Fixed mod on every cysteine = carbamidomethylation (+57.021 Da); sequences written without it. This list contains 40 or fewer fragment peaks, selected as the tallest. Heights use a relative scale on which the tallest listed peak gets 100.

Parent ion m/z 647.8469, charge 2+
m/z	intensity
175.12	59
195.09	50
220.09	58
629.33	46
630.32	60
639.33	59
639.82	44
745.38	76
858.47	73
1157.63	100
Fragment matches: 175.12 is y1 | 195.09 is b2 | 639.33 is parent-NH3++ | 745.38 is y6 | 858.47 is y7 | 1157.63 is y9
Best match: HGK(gg)LAELEQR - 99%
Calculated monoisotopic mass: 1293.6789 Da; Bond coverage: 5 of 9; From protein: Vesicle-associated membrane protein 5 (Vamp5, Q9Z2P8); Position in protein: 31-40; Neutral mass: 1293.679 Da

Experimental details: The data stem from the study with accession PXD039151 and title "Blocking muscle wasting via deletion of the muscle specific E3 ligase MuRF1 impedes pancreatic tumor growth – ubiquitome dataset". Sample: Mus musculus. Conditions of this sample: material: tibialis anterior muscle (pooled); extract: diGly (K-ε-GG) ubiquitin remnant peptide enrichment. The proteins underwent trypsin digestion. Acquired on Orbitrap Fusion Lumos with HCD.